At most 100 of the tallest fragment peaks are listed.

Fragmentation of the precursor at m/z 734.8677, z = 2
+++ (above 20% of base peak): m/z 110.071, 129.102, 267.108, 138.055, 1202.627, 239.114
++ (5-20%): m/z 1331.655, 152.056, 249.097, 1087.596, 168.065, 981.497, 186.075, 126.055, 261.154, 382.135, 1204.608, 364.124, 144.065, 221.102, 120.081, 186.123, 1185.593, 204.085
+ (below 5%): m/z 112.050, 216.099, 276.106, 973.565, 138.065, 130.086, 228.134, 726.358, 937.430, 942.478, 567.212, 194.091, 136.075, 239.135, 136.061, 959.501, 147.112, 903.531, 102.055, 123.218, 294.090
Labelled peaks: 102.055 (imm(E)) | 110.071 (imm(H)) | 129.102 (y1-H2O+) | 130.086 (y1-NH3+) | 147.112 (y1+) | 228.134 (int(IN)) | 239.114 (a2+) | 249.097 (b2-H2O+) | 261.154 (y2+) | 267.108 (b2+) | 364.124 (b3-H2O+) | 382.135 (b3+) | 567.212 (b5+) | 726.358 (prec-NH3++) | 973.565 (y9+) | 1087.596 (y10+) | 1185.593 (y11-NH3+) | 1202.627 (y11+) | 1331.655 (y12+)
Peptide matches: {"HEDNAAIRGMINK": "99%"}
Modifications: none
Mass error: -3.0 ppm
Share of listed intensity explained: 66%
Backbone bonds with an ion: 7 of 12
Source protein: Large ribosomal subunit protein uL30 (rpmD, P19947)
Species: Bacillus subtilis
Measured neutral mass: 1467.721 Da
Order not fixed by the main ion series: A6-I11

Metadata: Material from Bacillus subtilis subsp. subtilis str. 168 was analysed. Conditions of this sample: strain: 168 trp+; material: cells (intracellular proteins); extract: Lys-C digest; method: Q Exactive, HCD. Fragmentation type: HCD.